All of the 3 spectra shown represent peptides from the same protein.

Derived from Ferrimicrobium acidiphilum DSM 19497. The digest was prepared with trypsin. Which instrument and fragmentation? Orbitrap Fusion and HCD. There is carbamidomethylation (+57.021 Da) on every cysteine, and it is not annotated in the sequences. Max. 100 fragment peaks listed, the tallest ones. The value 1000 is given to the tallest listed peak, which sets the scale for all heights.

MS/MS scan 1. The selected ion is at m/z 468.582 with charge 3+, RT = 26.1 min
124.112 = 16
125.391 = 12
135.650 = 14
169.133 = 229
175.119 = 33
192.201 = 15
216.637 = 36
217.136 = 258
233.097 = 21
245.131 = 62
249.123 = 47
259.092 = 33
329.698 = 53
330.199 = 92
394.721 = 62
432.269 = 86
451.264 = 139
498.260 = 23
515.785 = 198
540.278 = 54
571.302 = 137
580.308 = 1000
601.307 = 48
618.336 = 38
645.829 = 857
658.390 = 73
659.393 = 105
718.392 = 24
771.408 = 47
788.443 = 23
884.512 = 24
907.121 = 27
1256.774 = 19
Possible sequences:
  IMEEIGIADTRR | 99%
Labelled peaks: y1 175.119; y3++ 216.637; a2 217.136; b2 245.131; EE internal 259.092; y7++ 394.721; y3 432.269; y8++ 451.264; y9++ 515.785; y10-H2O++ 571.302; y10++ 580.308; y5-NH3 601.307; y5 618.336; y11++ 645.829; y7-NH3 771.408; y7 788.443

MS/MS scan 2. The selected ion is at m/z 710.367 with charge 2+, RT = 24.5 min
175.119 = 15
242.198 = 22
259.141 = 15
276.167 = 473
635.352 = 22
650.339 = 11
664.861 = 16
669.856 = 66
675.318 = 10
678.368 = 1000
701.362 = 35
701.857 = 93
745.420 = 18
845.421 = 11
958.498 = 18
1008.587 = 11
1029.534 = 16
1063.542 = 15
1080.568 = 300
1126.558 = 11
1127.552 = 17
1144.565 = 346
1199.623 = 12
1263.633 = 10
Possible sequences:
  RIM(ox)EEIGIADTR | 99%
Labelled peaks: y1 175.119; a2 242.198; y2-NH3 259.141; y2 276.167; b5 675.318; precursor-CH4SO++ 678.368; precursor-H2O++ 701.362; precursor-NH3++ 701.857; y7 745.420; b7 845.421; b8 958.498; b9 1029.534; b10-CH4SO 1080.568; b10-H2O 1126.558; b10-NH3 1127.552; b10 1144.565; y11-CH4SO 1199.623; y11 1263.633

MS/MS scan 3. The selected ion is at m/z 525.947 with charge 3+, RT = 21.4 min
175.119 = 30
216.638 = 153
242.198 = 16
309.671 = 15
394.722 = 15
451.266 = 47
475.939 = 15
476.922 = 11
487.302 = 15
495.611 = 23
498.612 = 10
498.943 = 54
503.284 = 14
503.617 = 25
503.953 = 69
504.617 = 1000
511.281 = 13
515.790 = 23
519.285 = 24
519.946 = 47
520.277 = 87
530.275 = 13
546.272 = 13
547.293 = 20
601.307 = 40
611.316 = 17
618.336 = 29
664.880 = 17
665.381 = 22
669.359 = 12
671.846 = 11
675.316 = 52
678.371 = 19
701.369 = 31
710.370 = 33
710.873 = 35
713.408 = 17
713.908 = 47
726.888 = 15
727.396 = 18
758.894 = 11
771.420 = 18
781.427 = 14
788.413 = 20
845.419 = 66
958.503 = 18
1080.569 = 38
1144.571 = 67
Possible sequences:
  RIM(ox)EEIGIADTRR | 99%
Labelled peaks: y1 175.119; y3++ 216.638; a2 242.198; y5++ 309.671; y7++ 394.722; y8++ 451.266; precursor-CH4SO+++ 504.617; y9++ 515.790; precursor-H2O+++ 519.946; precursor-NH3+++ 520.277; y4-NH3 530.275; b4 546.272; y4 547.293; y5-NH3 601.307; b5-CH4SO 611.316; y5 618.336; b5 675.316; y12-CH4SO++ 678.371; b12++ 701.369; y12++ 710.370; y12++ isotope 710.873; y6-H2O 713.408; y7-NH3 771.420; b7-CH4SO 781.427; b6 788.413; b7 845.419; b8 958.503; b10-CH4SO 1080.569; b10 1144.571

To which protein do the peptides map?
Integration host factor-like helix-two turn-helix domain-containing protein (FEAC_19520, A0A0D8FVS0).

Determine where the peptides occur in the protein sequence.
RIMEEIGIADTR (75-86), RIMEEIGIADTRR (75-87), IMEEIGIADTRR (76-87).

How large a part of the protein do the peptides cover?
Of the 106 residues in the protein, the peptides cover 13, or 12%.